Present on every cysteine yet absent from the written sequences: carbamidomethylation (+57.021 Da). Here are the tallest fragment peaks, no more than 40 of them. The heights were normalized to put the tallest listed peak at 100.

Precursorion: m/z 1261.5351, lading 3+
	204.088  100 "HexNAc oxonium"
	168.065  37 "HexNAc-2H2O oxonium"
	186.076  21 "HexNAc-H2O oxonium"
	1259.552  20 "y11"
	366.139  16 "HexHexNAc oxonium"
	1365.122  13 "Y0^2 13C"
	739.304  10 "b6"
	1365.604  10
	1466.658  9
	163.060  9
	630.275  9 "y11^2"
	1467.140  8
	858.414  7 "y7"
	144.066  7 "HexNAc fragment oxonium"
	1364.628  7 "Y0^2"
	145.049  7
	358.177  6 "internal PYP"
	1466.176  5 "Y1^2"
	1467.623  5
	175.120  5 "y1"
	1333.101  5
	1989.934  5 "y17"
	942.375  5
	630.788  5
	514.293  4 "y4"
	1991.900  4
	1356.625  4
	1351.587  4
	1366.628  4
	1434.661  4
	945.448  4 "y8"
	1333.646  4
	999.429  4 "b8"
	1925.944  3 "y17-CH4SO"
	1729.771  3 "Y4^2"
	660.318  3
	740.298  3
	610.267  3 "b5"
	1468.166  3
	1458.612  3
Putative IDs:
1) N(HexNAc2Hex4)ETQHEPYPLM(ox)LPGCSPSCPLER	0.90
Monoisotopic mass: 3781.5791 Da | Mass error: +1.1 ppm | Share of listed intensity explained: 75% | From protein: Prostatic acid phosphatase (ACP3, P15309) | Organism: Homo sapiens | Observed mass: 3781.583 Da

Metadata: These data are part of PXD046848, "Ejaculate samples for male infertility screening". The sample derives from Homo sapiens. The study compares the proteome of whole ejaculate with the proteomes of seminal plasma and spermatozoa separated from the same ejaculate. The aim is to judge whether ejaculate can serve as a simple specimen for protein markers of male fertility. Semen came from three healthy normozoospermic fertile donors; each fraction was measured by label-free shotgun proteomics with technical replicate injections. Sample details: material: seminal plasma; clinical group: healthy normozoospermic fertile. Enzyme used for proteolysis: trypsin. The mass spectrometer was Q Exactive HF.